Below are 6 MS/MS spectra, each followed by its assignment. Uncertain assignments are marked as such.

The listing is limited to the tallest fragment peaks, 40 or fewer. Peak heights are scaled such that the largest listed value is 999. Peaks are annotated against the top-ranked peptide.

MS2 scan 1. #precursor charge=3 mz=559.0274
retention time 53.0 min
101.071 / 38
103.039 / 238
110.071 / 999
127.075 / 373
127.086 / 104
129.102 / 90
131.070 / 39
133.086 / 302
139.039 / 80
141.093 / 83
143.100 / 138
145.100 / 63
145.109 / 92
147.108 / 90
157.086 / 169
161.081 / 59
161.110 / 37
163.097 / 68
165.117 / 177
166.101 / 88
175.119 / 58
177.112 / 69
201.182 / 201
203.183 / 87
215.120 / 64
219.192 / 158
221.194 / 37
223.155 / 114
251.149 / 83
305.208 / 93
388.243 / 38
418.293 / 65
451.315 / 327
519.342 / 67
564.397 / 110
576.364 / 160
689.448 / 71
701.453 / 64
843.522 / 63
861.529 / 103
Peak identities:
mz,ion
451.315,y1
564.397,y2
701.453,y3
519.342,b2
576.364,b3
689.448,b4
861.529,b6
843.522,b6-H2O
110.071,Imm-H
305.208,tag ion
Best candidate: [+304.2054]-TLGITALHIK[+304.2054]
Chance of being right: 0.99
Molecular formula: C63[13C]14H135N19[15N]2O19

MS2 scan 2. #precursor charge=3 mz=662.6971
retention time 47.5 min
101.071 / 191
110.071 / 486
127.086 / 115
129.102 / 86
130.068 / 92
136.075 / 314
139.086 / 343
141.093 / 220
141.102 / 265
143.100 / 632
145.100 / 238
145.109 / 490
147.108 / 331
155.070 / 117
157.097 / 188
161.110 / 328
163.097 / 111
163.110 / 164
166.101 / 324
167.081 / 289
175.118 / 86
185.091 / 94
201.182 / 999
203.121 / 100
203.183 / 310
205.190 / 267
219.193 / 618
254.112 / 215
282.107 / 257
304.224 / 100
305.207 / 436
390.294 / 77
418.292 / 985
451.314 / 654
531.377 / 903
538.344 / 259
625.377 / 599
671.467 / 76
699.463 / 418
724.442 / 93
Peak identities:
mz,ion
451.314,y1
538.344,y2
625.377,y3
724.442,y4
418.292,b1
531.377,b2
699.463,b4
390.294,a1
671.467,a4
305.207,tag ion
Best candidate: [+304.2054]-LLPAPDS[+79.9663]PSVSSK[+304.2054]
Chance of being right: 0.90
Not ruled out: [+304.2054]-LLPAPDSPS[+79.9663]VSSK[+304.2054], probability 0.10
The site of the modification is ambiguous.
Molecular formula: C71[13C]14H145N20[15N]2O29P

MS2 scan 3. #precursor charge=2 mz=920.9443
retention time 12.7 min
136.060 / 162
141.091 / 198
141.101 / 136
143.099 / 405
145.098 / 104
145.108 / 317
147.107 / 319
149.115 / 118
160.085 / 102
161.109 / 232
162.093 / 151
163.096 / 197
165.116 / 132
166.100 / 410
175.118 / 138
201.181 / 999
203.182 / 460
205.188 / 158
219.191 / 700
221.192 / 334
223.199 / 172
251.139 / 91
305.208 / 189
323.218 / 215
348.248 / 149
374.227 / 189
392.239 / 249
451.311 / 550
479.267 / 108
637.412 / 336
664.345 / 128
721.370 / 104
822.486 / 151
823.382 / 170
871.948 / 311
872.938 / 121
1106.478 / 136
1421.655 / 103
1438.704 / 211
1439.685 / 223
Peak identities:
mz,ion
451.311,y1
637.412,y3
392.239,b1
479.267,b2
664.345,b5
721.370,b6
1106.478,b11-H3PO4
871.948,parent-H3PO4^2
305.208,tag ion
Best candidate: [+304.2054]-SSGGAGS[+79.9663]GSGDSVK[+304.2054]
Chance of being right: 0.65
Not ruled out: [+304.2054]-SSGGAGSGS[+79.9663]GDSVK[+304.2054], probability 0.25
The site of the modification is ambiguous.

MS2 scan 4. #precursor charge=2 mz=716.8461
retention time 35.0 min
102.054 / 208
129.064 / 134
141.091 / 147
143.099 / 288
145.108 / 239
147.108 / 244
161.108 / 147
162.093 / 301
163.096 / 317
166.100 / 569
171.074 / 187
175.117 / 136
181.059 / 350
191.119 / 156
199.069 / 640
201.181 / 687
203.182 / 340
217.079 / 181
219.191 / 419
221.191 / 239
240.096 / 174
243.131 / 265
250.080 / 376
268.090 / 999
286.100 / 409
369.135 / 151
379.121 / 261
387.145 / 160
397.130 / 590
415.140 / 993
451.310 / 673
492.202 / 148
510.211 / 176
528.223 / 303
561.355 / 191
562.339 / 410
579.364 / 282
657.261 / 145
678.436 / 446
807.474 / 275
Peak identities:
mz,ion
451.310,y1
678.436,y3
807.474,y4
217.079,b2
562.339,y2-NH3
199.069,b2-H2O
286.100,b3-H3PO4
415.140,b4-H3PO4
528.223,b5-H3PO4
657.261,b6-H3PO4
102.054,a1
Best candidate: [+42.0106]-SSS[+79.9663]ELEVQK[+304.2054]
Chance of being right: 0.60
Not ruled out: [+42.0106]-S[+79.9663]SSELEVQK[+304.2054], probability 0.20; [+42.0106]-SS[+79.9663]SELEVQK[+304.2054], probability 0.15
The site of the modification is ambiguous.

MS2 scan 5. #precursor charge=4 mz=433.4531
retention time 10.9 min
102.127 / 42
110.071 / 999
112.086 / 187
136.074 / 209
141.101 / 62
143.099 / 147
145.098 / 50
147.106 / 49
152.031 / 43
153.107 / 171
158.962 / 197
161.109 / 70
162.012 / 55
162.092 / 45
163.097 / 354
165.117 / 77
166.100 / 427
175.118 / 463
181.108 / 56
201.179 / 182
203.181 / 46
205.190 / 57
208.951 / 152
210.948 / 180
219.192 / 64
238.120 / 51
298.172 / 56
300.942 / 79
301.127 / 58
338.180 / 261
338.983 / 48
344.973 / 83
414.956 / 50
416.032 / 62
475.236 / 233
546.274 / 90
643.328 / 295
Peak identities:
mz,ion
175.118,y1
338.180,y2
475.236,y3
238.120,y3^2
546.274,y4
643.328,y5
301.127,int HY
110.071,Imm-H
112.086,Imm-R-NH3
136.074,Imm-Y
Best candidate: [+304.2054]-HRS[+79.9663]RS[+79.9663]PAHYR
Chance of being right: 0.99
Molecular formula: C60[13C]7H109N26[15N]O23P2

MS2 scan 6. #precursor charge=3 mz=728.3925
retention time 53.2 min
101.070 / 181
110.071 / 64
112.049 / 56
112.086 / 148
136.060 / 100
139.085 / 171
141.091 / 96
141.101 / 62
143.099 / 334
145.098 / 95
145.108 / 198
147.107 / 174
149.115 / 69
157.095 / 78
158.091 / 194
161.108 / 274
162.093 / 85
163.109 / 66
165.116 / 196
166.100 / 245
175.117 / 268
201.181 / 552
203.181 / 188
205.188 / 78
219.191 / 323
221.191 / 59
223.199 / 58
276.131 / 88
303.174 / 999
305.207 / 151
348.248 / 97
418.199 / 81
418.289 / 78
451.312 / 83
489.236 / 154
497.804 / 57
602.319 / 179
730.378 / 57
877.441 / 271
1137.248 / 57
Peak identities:
mz,ion
175.117,y1
303.174,y3
418.199,y4
489.236,y5
602.319,y6
730.378,y7
877.441,y8
158.091,y1-NH3
497.804,b4-H3PO4^2
101.070,Imm-Q
112.086,Imm-R-NH3
305.207,tag ion
Best candidate: [+304.2054]-K[+304.2054]SST[+79.9663]TIFQLADAGR
Chance of being right: 0.35
Not ruled out: [+304.2054]-K[+304.2054]SS[+79.9663]TTIFQLADAGR, probability 0.30; [+304.2054]-K[+304.2054]S[+79.9663]STTIFQLADAGR, probability 0.25
The site of the modification is ambiguous.

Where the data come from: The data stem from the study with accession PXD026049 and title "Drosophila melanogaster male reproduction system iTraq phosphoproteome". Sample species: Drosophila melanogaster. Sample details: material: male reproductive system (testis, accessory gland, ejaculatory duct, ejaculatory bulb); extract: TiO2 phosphopeptide enrichment; mixed conditions: Wolbachia wMel-infected and uninfected males, 3 replicates each. Digest: trypsin. Spectra were acquired by HCD fragmentation; the instrument was Q Exactive HF.